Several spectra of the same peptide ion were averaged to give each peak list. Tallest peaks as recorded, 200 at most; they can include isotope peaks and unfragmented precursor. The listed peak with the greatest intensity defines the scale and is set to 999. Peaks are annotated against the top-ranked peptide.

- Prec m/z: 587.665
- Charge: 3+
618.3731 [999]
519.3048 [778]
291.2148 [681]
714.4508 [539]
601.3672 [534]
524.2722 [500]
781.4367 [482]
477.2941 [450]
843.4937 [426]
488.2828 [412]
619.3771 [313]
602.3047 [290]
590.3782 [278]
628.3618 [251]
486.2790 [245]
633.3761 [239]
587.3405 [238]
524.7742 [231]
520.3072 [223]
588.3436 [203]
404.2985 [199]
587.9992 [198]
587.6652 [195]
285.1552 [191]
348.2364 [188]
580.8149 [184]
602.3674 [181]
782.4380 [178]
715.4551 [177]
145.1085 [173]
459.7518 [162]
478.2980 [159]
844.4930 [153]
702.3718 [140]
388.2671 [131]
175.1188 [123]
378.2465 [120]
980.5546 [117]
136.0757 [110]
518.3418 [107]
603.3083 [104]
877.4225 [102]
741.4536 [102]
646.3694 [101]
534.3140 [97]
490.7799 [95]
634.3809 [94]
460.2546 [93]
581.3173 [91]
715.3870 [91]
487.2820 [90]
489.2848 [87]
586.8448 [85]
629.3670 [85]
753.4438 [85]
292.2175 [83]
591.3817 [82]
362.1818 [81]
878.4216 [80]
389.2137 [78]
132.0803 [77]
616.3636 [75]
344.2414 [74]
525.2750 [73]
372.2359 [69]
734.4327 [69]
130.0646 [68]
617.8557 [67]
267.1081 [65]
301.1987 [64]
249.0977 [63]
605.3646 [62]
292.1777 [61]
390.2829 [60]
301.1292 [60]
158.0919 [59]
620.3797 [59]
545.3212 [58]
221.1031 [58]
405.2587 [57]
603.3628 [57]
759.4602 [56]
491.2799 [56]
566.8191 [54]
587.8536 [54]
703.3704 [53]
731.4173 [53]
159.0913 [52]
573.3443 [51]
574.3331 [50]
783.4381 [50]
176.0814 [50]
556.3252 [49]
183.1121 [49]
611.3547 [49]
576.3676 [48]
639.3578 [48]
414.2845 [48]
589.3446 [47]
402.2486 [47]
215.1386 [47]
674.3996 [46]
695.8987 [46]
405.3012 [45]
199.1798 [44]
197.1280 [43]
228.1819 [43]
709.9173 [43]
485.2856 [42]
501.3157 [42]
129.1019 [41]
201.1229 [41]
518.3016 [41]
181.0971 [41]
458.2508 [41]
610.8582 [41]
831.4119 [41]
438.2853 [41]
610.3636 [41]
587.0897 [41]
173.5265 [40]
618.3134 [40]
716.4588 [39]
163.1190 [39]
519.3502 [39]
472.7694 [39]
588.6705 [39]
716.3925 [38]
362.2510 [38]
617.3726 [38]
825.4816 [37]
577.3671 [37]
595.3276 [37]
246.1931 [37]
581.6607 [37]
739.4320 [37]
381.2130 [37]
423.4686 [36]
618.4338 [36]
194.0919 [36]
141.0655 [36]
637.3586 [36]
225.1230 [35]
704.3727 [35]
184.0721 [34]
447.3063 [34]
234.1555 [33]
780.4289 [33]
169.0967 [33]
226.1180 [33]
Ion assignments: imm. Y (136.0757) | tag ion (145.1085) | y1-NH3 (158.0919) | y1 (175.1188) | int(HE-H2O) (249.0977) | int(HE) (267.1081) | b1 (292.1777) | int(YH) (301.1292) | y3 (389.2137) | b2 (405.2587) | b6(2+) (459.7518) | b6(2+) M+1 (460.2546) | y4 (488.2828) | y4 M+1 (489.2848) | y8(2+) (490.7799) | y8(2+) M+1 (491.2799) | b3 (519.3048) | b3 M+1 (520.3072) | b7(2+) (524.2722) | b7(2+) M+1 (524.7742) | b7(2+) M+2 (525.2750) | b8(2+) (580.8149) | b8(2+) M+1 (581.3173) | precursor-H2O(3+) (581.6607) | precursor(3+) (587.6652) | precursor(3+) M+1 (587.9992) | precursor(3+) M+2 (588.3436) | precursor(3+) M+3 (588.6705) | a4 (590.3782) | a4 M+1 (591.3817) | y5 (601.3672) | y5 M+1 (602.3674) | y5 M+2 (603.3628) | b4 (618.3731) | b4 M+1 (619.3771) | b4 M+2 (620.3797) | b9(2+) (637.3586) | y6 (714.4508) | y6 M+1 (715.4551) | y6 M+2 (716.4588) | a5 (753.4438) | b5 (781.4367) | b5 M+1 (782.4380) | b5 M+2 (783.4381) | y7-H2O (825.4816) | y7 (843.4937) | y7 M+1 (844.4930) | y8 (980.5546)
Shortlist:
1) [iTRAQ4plex]-FLNVYHELIVVDR (prob. 99%)
Elemental formula: C80[13C]3H129N20[15N]O21; Monoisotopic mass: 1759.9743 Da; Intensity explained: 53%; Backbone bonds with an ion: 11 of 12; Order not fixed by the main ion series: V11-D12

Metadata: The sample under study is from Plasmodium falciparum. The fragments were produced by HCD.